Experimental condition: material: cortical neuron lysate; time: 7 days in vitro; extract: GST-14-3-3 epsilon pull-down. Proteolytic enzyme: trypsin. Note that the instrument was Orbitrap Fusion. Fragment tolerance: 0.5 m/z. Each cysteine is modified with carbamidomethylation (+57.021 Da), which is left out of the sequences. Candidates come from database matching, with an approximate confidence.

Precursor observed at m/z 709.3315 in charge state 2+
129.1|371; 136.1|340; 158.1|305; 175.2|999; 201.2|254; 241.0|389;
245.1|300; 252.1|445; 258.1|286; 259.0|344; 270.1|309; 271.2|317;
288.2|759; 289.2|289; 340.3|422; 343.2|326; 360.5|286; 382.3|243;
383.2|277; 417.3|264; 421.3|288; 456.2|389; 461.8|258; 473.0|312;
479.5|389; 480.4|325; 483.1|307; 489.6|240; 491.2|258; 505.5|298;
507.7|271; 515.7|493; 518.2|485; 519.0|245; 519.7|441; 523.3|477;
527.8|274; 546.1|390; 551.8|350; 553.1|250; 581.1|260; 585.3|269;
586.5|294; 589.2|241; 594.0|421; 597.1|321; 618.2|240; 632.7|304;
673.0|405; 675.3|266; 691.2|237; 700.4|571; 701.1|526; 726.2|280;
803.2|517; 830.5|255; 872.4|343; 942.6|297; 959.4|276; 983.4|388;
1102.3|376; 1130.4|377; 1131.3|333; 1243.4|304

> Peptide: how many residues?
Number of residues: 11.

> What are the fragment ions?
175.2 -> y1, 288.2 -> y2, 417.3 -> y3, 546.1 -> y4, 675.3 -> y5, 803.2 -> y6, 959.4 -> y7, 259.0 -> b2, 872.4 -> b7, 1130.4 -> b9, 1243.4 -> b10, 270.1 -> y2-H2O, 241.0 -> b2-H2O, 726.2 -> b6-NH3, 700.4 -> prec-H2O++, 1131.3 -> b9 13C

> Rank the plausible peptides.
EEAERQEEELR
How sure: very high, 99%

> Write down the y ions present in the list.
y1, y2, y3, y4, y5, y6 and y7.

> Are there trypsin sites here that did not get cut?
The missed-cleavage count is 1, with no cut after R5.

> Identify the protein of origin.
Capping protein inhibiting regulator of actin dynamics (Cracd, A0ABK0LCY4), residues 347 to 357.

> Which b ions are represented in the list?
b2, b7, b9 and b10.